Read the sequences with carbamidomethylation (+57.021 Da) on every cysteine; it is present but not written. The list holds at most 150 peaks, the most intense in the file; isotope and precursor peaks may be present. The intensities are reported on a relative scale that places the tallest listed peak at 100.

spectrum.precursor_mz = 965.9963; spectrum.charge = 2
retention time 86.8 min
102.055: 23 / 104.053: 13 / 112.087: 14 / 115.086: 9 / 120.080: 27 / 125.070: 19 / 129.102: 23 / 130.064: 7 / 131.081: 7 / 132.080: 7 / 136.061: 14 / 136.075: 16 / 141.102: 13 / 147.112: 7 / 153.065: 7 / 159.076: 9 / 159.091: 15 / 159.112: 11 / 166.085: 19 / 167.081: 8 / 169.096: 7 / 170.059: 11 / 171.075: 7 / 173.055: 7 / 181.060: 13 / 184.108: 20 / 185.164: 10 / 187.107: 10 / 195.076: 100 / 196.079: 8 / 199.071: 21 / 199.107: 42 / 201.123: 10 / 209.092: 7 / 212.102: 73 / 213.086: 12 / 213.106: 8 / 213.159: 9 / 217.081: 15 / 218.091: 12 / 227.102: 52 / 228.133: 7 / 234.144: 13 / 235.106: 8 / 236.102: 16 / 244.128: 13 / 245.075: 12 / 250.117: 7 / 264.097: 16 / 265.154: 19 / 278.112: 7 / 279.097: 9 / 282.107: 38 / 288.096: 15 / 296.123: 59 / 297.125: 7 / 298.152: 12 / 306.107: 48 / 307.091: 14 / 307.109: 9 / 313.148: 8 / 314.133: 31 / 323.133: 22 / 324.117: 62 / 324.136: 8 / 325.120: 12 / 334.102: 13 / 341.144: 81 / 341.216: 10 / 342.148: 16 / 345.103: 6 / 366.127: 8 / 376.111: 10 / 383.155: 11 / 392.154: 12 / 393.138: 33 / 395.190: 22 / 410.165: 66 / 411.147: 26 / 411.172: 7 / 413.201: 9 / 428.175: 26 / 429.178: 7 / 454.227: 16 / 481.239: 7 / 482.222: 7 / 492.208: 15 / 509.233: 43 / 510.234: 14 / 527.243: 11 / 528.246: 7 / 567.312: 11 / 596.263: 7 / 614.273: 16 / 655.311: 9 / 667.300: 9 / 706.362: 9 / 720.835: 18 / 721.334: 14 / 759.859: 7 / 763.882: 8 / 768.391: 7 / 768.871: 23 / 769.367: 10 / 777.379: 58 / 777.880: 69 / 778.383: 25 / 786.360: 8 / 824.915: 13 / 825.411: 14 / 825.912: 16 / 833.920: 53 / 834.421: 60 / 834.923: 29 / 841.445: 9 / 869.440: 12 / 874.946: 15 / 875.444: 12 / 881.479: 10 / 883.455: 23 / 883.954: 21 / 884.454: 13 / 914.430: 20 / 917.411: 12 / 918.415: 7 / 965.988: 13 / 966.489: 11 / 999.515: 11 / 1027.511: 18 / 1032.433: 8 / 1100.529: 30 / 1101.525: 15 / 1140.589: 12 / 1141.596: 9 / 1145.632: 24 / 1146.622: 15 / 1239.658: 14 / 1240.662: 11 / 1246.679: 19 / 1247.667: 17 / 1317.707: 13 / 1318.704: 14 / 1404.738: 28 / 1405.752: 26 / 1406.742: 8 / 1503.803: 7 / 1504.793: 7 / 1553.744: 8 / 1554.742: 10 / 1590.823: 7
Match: NPESVSATGTRPENLIVF
Certainty: 0.99
Alternative assignments: -
Modified residues: none; Elemental formula: C84H135N23O29; Calculated mass: 1929.9796 Da; Backbone bonds with an ion: 12 of 17; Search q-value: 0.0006; Peptide ends: one end was not made by the enzyme
Peak labels: 102.055 [Imm-E]; 112.087 [Imm-R-NH3]; 120.080 [Imm-F]; 131.081 [int SA-CO]; 159.076 [int SA]; 159.112 [int SV-CO]; 166.085 [y1]; 169.096 [int SV-H2O]; 184.108 [a2]; 185.164 [int IV-CO]; 187.107 [int SV]; 195.076 [b2-NH3]; 196.079 [b2-NH3 iso1]; 199.071 [int ES-H2O]; 199.107 [int PE-CO]; 209.092 [int PE-H2O]; 212.102 [b2]; 213.106 [b2 iso1]; 213.159 [int IV]; 217.081 [int ES]; 227.102 [int PE]; 228.133 [int NL]; 265.154 [y2]; 296.123 [int PES-H2O]; 297.125 [int PES-H2O iso1]; 313.148 [a3]; 314.133 [int PES]; 323.133 [b3-H2O]; 324.117 [b3-NH3]; 324.136 [b3-H2O iso1]; 325.120 [b3-NH3 iso1]; 341.144 [b3]; 341.216 [int NLI]; 342.148 [b3 iso1]; 410.165 [b4-H2O]; 411.147 [b4-NH3]; 411.172 [b4-H2O iso1]; 413.201 [int PESV]; 428.175 [b4]; 429.178 [b4 iso1]; 454.227 [int PENL]; 509.233 [b5-H2O]; 510.234 [b5-H2O iso1]; 527.243 [b5]; 528.246 [b5 iso1]; 567.312 [int PENLI]; 596.263 [b6-H2O]; 614.273 [b6]; 667.300 [b7-H2O]; 720.835 [b14++]; 721.334 [b14++ iso1]; 768.871 [b15-NH3++]; 769.367 [b15-NH3++ iso1]; 777.379 [b15++]; 777.880 [b15++ iso1]; 778.383 [b15++ iso2]; 786.360 [b8]; 824.915 [b16-H2O++]; 825.411 [b16-NH3++]; 825.912 [b16-NH3++ iso1]; 833.920 [b16++]; 834.421 [b16++ iso1]; 834.923 [b16++ iso2]; 874.946 [b17-NH3++]; 875.444 [b17-NH3++ iso1]; 883.455 [b17++]; 883.954 [b17++ iso1]; 884.454 [b17++ iso2]; 965.988 [precursor++]; 966.489 [precursor++ iso1]; 1100.529 [b11]; 1101.525 [b11 iso1]; 1145.632 [y10]; 1246.679 [y11]; 1317.707 [y12]; 1318.704 [y12 iso1]; 1404.738 [y13]; 1405.752 [y13 iso1]; 1503.803 [y14]; 1553.744 [b15]; 1554.742 [b15 iso1]

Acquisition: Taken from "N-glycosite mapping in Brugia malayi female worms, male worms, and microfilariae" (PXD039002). The sample was prepared from Brugia malayi. Conditions of this sample: material: microfilariae; time: microfilariae; treatment: PNGase F deglycosylation in 18O water; extract: total tryptic peptides (no enrichment). Protein cleavage by trypsin. For these measurements the instrument was Q Exactive and fragmentation was done by HCD.